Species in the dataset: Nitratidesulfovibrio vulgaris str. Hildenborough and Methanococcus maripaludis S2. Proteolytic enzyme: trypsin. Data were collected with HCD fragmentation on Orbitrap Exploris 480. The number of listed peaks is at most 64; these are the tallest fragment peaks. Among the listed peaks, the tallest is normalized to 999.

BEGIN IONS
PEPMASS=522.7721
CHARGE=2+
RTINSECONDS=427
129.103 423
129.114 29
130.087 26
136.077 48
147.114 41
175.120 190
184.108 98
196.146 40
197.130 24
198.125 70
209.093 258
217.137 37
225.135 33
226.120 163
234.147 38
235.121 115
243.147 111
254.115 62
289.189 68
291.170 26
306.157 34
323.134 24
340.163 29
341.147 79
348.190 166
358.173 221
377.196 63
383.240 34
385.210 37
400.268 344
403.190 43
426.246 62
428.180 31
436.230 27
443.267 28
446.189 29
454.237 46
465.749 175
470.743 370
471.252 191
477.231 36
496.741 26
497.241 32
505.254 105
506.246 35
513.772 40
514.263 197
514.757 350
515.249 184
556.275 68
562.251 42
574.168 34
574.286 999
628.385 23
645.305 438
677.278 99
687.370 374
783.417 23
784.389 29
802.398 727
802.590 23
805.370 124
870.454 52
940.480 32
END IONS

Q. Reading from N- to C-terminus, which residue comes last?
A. Residue: lysine (K).

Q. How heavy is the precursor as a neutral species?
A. By the relation M = (m/z − 1.00728) × 2, M is 1043.530 Da.

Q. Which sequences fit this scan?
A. NKDIPEGGSK
Confidence: 99%

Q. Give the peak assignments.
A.
mz,ion
129.103,y1-H2O
130.087,y1-NH3
147.114,y1
225.135,b2-H2O
226.120,b2-NH3
234.147,y2
243.147,b2
291.170,y3
340.163,b3-H2O
341.147,b3-NH3
348.190,y4
358.173,b3
428.180,internal-PEGGS
443.267,a4
454.237,b4-NH3
465.749,y9 2+
471.252,b4
477.231,y5
513.772,precursor-H2O 2+
514.263,precursor-NH3 2+
556.275,y6-H2O
574.286,y6
687.370,y7
784.389,y8-H2O
802.398,y8

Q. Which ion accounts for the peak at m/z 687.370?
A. Identity of m/z 687.370: y7 - the last 7 residues (IPEGGSK), charge 1+.

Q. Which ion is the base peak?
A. mz=574.286; ion=y6; description=the last 6 residues (PEGGSK), charge 1+

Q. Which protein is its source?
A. Glu/Leu/Phe/Val dehydrogenase family protein (DVU_0964, Q72DG5, Nitratidesulfovibrio vulgaris), residues 501 to 510.

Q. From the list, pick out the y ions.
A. y1, y2, y3, y4, y5, y6, y7, y8 and y9.